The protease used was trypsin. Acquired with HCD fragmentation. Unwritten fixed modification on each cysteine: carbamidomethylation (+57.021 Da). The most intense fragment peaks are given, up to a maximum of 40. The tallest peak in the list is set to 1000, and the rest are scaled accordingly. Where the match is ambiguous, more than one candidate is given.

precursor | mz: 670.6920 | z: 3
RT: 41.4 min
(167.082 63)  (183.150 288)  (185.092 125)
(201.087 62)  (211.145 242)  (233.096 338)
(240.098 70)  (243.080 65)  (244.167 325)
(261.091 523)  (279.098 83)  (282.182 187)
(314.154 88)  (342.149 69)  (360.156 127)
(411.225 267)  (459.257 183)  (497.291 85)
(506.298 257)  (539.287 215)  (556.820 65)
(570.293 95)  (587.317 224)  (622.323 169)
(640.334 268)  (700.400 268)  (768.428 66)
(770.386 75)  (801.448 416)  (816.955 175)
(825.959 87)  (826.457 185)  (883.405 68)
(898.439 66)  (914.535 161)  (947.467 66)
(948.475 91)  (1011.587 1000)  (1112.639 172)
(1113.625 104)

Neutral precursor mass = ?
2009.054 Da, found by subtracting 1.00728 from the m/z and multiplying the difference by 3.

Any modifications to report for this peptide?
No, nothing to report.

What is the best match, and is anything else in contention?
{"EMVPLAEQTPLTLQSQPK": 0.99}

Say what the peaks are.
244.167: y2 +PK, 459.257: y4 +SQ, 587.317: y5 +Q, 700.400: y6 +L, 801.448: y7 +T, 914.535: y8 +L, 1011.587: y9 +P, 506.298: y9^2+, 1112.639: y10 +T, 556.820: y10^2+, 825.959: y15^2+, 261.091: b2 +EM, 360.156: b3 +V, 570.293: b5 +PL, 898.439: b8 +AEQ, 497.291: y9-H2O^2+, 768.428: y14-H2O^2+, 816.955: y15-H2O^2+, 243.080: b2-H2O, 342.149: b3-H2O, 233.096: a2, 183.150: int(PL-CO), 201.087: int(AE), 211.145: int(PL), 282.182: int(PLA), 411.225: int(PLAE), 539.287: int(PLAEQ), 640.334: int(PLAEQT)

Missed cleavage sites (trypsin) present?
None were missed.